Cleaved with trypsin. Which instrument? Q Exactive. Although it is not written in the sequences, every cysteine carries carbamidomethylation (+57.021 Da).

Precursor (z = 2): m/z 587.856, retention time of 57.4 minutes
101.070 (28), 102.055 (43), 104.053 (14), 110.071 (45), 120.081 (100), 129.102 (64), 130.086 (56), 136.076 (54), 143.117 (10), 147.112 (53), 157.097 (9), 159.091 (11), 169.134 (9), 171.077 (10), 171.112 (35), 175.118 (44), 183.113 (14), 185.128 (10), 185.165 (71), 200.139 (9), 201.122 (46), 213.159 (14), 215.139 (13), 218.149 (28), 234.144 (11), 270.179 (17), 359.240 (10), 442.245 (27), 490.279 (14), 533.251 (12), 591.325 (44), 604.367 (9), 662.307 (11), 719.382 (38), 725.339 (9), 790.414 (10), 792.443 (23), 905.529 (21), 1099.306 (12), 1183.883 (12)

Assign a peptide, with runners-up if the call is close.
LGVITSLSGLSK
Estimated confidence: almost certain

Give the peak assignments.
- y1+ +K, 147.11
- y2+ +S, 234.14
- y6+, 604.37
- y8+ +TS, 792.44
- y9+ +I, 905.53
- b2+ +LG, 171.11
- b3+ +V, 270.18
- y1-H2O+, 129.10
- y1-NH3+, 130.09
- a2+, 143.12

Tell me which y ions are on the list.
y1, y2, y6, y8 and y9.

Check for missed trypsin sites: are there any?
Missed cleavages: none.